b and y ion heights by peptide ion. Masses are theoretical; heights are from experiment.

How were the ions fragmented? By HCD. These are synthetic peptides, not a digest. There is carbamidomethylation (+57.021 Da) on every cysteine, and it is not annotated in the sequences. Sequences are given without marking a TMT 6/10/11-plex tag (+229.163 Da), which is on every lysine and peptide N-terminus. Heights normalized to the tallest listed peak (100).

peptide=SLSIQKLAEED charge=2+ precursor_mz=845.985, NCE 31
134.045 1 = y1
263.087 2 = y2
317.202 21 = b1
430.286 19 = b2
517.318 18 = b3
558.363 49 = b6++
576.251 1 = y5
614.905 66 = b7++
630.402 14 = b4
650.424 66 = b8++
714.945 99 = b9++
758.461 14 = b5
779.466 100 = b10++
933.509 13 = y6
1061.568 14 = y7
1115.719 2 = b6
1174.652 8 = y8
1261.684 16 = y9
1374.768 5 = y10

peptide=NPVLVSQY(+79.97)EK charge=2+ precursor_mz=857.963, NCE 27
344.213 100 = b1
376.276 33 = y1
441.266 5 = b2
505.318 5 = y2
540.334 28 = b3
653.418 32 = b4
686.360 20 = y9++
748.348 7 = y3
752.487 50 = b5
876.407 5 = y4
963.439 58 = y5
1062.507 20 = y6
1175.591 19 = y7
1210.607 3 = b8
1274.660 5 = y8
1339.650 5 = b9
1371.712 38 = y9

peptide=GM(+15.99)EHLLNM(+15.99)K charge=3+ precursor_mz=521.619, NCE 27
262.159 2 = y2++
319.181 15 = y3++
350.668 93 = b4++
375.723 15 = y4++
376.276 16 = y1
407.210 100 = b5++
432.265 19 = y5++
463.752 51 = b6++
520.773 23 = b7++
523.311 13 = y2
563.270 4 = b3
594.291 6 = b8++
637.354 36 = y3
700.329 15 = b4
750.438 18 = y4
813.413 3 = b5
863.522 3 = y5
926.497 1 = b6

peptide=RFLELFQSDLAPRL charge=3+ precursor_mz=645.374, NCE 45
132.102 3 = y1
193.639 18 = b1++
267.173 11 = b2++
288.203 8 = y2
323.716 12 = b3++
385.256 25 = y3
386.271 15 = b1
388.237 100 = b4++
444.779 24 = b5++
456.293 73 = y4
518.313 13 = b6++
533.340 5 = b2
569.377 57 = y5
582.342 10 = b7++
625.858 5 = b8++
646.424 7 = b3
683.372 19 = b9++
684.404 11 = y6
771.436 17 = y7
775.466 41 = b4
888.550 15 = b5
899.495 10 = y8
1035.619 5 = b6
1046.563 6 = y9

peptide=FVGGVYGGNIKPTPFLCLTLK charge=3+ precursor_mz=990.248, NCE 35
376.276 42 = y1
377.239 41 = b1
476.307 26 = b2
489.360 20 = y2
533.328 10 = b3
590.350 5 = b4
590.407 18 = y3
610.867 3 = y8++
689.418 26 = b5
703.492 13 = y4
709.918 3 = y10++
775.958 100 = b11++
824.485 5 = b12++
852.482 16 = b6
863.522 25 = y5
875.009 25 = b13++
888.547 15 = y11++
909.503 7 = b7
945.089 3 = y12++
966.525 8 = b8
976.606 15 = y6
997.069 12 = b15++
1002.110 2 = y13++
1030.621 4 = y14++
1053.611 12 = b16++
1059.131 7 = y15++
1080.568 27 = b9
1123.675 5 = y7
1133.627 9 = b17++
1140.663 10 = y16++
1190.197 5 = y17++
1193.652 17 = b10
1218.708 9 = y18++
1220.727 44 = y8
1240.692 5 = b19++
1247.219 14 = y19++
1296.753 11 = y20++
1297.234 15 = b20++
1321.775 8 = y9
1418.828 65 = y10
1550.910 10 = b11
1749.010 3 = b13
1776.086 5 = y11

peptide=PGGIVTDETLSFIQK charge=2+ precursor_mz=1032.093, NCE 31
376.276 100 = y1
384.244 19 = b2
441.266 22 = b3
504.334 89 = y2
554.350 74 = b4
617.418 42 = y3
653.418 68 = b5
754.466 27 = b6
764.487 33 = y4
851.519 42 = y5
869.493 92 = b7
964.603 17 = y6
998.536 30 = b8
1065.651 17 = y7
1099.583 18 = b9
1194.693 51 = y8
1212.667 23 = b10
1299.699 19 = b11
1309.720 9 = y9
1410.768 19 = y10
1446.768 8 = b12
1509.836 12 = y11
1559.852 11 = b13

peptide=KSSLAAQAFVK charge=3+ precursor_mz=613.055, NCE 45
294.218 8 = b1++
337.734 16 = b2++
376.276 100 = y1
381.250 94 = b3++
437.792 78 = b4++
473.310 98 = b5++
475.344 59 = y2
508.829 46 = b6++
572.858 50 = b7++
587.428 14 = b1
608.377 12 = b8++
622.413 39 = y3
674.460 9 = b2
693.450 33 = y4
761.492 21 = b3
821.508 7 = y5
874.576 21 = b4
892.545 7 = y6
945.613 27 = b5
963.582 4 = y7
1016.650 18 = b6
1076.667 1 = y8
1144.709 8 = b7
1215.746 3 = b8
1250.731 1 = y10

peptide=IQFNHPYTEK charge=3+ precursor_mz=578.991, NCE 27
343.254 2 = b1
376.276 7 = y1
433.745 100 = y5++
435.245 48 = b5++
471.313 2 = b2
483.772 5 = b6++
502.274 5 = y6++
505.318 9 = y2
565.303 17 = b7++
606.366 38 = y3
615.827 4 = b8++
618.381 3 = b3
680.348 2 = b9++
732.424 30 = b4
769.429 16 = y4
866.482 41 = y5
869.483 53 = b5

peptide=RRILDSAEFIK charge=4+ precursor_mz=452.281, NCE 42
193.639 2 = b1++
271.690 2 = b2++
295.194 10 = b5+++
324.205 1 = b6+++
376.276 100 = y1
384.774 5 = b4++
386.271 3 = b1
442.287 40 = b5++
485.803 12 = b6++
489.360 29 = y2
521.322 12 = b7++
585.843 27 = b8++
636.428 3 = y3

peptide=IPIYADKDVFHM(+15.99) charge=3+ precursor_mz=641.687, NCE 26
166.053 8 = y1
303.112 20 = y2
343.254 20 = b1
450.181 8 = y3
511.271 11 = y6++
549.249 8 = y4
553.391 3 = b3
568.784 2 = y7++
604.303 1 = y8++
630.392 5 = b7++
664.276 1 = y5
685.834 2 = y9++
687.905 36 = b8++
716.454 2 = b4
737.440 40 = b9++
787.492 1 = b5
790.903 39 = y11++
810.974 100 = b10++
879.503 19 = b11++
902.518 8 = b6

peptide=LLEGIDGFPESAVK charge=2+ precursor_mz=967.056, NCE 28
343.254 31 = b1
376.276 52 = y1
456.338 28 = b2
475.344 16 = y2
546.381 7 = y3
585.381 46 = b3
633.413 22 = y4
642.402 12 = b4
755.486 28 = b5
795.932 3 = y13++
859.509 75 = y6
870.513 100 = b6
927.535 13 = b7
1006.577 8 = y7
1063.599 78 = y8
1074.603 55 = b8
1178.625 21 = y9
1291.710 4 = y10
1300.699 9 = b10
1348.731 21 = y11
1477.774 9 = y12
1557.836 8 = b13
1590.858 8 = y13

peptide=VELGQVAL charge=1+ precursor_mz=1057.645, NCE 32
329.239 19 = b1
458.281 48 = b2
571.365 32 = b3
628.387 28 = b4
756.445 100 = b5
855.514 72 = b6
926.551 41 = b7

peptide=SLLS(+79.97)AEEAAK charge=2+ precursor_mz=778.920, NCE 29
317.202 69 = b1
376.276 100 = y1
430.286 78 = b2
447.313 42 = y2
518.350 55 = y3
543.370 63 = b3
647.393 44 = y4
776.435 29 = y5
847.472 54 = y6
1014.471 13 = y7
1110.528 8 = b8

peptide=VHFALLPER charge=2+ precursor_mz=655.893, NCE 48
175.119 90 = y1
304.162 4 = y2
329.239 77 = b1
342.705 20 = b4++
401.214 40 = y3
466.298 100 = b2
514.298 10 = y4
613.366 42 = b3
627.382 7 = y5
684.403 44 = b4
698.420 18 = y6
797.487 9 = b5
845.488 18 = y7
982.547 9 = y8